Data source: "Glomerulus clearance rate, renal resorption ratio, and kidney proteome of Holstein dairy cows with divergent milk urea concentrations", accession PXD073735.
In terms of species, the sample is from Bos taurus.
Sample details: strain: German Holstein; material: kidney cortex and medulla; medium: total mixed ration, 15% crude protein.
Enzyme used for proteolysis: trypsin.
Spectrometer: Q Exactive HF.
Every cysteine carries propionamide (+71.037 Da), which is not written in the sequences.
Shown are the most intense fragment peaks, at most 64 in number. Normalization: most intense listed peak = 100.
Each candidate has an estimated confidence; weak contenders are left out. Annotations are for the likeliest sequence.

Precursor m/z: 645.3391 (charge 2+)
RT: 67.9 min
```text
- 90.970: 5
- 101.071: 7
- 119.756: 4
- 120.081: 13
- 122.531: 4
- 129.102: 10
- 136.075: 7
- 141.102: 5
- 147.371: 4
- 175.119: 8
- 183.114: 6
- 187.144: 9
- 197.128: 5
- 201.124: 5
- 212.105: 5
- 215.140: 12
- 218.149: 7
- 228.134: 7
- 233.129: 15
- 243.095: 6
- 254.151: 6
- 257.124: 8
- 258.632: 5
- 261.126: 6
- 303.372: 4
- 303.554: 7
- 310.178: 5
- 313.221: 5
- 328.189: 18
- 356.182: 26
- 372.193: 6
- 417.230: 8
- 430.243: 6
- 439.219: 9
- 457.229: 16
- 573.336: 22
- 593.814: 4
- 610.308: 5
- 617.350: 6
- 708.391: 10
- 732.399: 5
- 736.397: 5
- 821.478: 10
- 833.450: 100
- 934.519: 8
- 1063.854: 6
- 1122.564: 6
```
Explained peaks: 136.075 immonium Y | 175.119 y(1) | 183.114 internal-IS-H2O | 187.144 internal-LT-CO | 197.128 internal-LT-H2O | 201.124 internal-IS | 215.140 internal-LT | 233.129 internal-PY-CO | 243.095 b(2) | 261.126 internal-PY | 328.189 a(3) | 356.182 b(3) | 417.230 y(7)^2 | 439.219 b(4)-H2O | 457.229 b(4) | 573.336 y(5) | 736.397 y(6) | 833.450 y(7)
Peptide: [+27.9949]-VDLTPYPTISR
Match confidence: 85%
Lower-ranked matches: -
Mods: formylation on the N-terminus | Elemental formula: C58H92N14O19 | Protein: Maleylacetoacetate isomerase (GSTZ1, A0AAA9TXU3) | Precursor neutral mass: 1288.664 Da